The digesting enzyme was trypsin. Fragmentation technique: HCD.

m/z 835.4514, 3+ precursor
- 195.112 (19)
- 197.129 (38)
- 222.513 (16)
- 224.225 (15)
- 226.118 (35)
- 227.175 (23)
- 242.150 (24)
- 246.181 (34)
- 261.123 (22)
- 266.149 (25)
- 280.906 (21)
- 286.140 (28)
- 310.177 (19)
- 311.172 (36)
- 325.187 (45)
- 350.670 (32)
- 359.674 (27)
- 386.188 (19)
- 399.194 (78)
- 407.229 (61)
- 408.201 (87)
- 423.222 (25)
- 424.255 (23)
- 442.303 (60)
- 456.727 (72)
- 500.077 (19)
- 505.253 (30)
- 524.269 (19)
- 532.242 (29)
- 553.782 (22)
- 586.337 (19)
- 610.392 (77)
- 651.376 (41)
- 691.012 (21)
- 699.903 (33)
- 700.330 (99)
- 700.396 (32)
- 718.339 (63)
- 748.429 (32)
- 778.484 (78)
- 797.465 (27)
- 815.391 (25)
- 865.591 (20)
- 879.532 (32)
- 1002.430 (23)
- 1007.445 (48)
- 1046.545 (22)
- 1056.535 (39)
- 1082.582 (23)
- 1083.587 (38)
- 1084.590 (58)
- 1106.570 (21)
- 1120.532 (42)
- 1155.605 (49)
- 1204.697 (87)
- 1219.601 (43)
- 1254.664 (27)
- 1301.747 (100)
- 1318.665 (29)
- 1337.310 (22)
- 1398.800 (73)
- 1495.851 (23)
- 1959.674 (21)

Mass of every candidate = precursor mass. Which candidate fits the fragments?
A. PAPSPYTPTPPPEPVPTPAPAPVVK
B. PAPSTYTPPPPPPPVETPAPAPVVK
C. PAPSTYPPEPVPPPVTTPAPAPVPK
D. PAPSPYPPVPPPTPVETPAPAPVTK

Option B. How many b and y ions does each candidate match? 13 for A, 15 for B, 1 for C and 1 for D.

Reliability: near certain, 99%
Ions assigned: 246.18 is y_2; 266.15 is b_3; 286.14 is PST internal; 423.22 is PPVE internal; 442.30 is y_4; 524.27 is PPVET internal; 610.39 is y_6; 651.38 is y_13++; 699.90 is y_14++; 700.33 is b_7-H2O; 718.34 is b_7; 748.43 is y_15++; 778.48 is y_8; 815.39 is b_8; 879.53 is y_9; 1204.70 is y_12; 1301.75 is y_13; 1398.80 is y_14; 1495.85 is y_15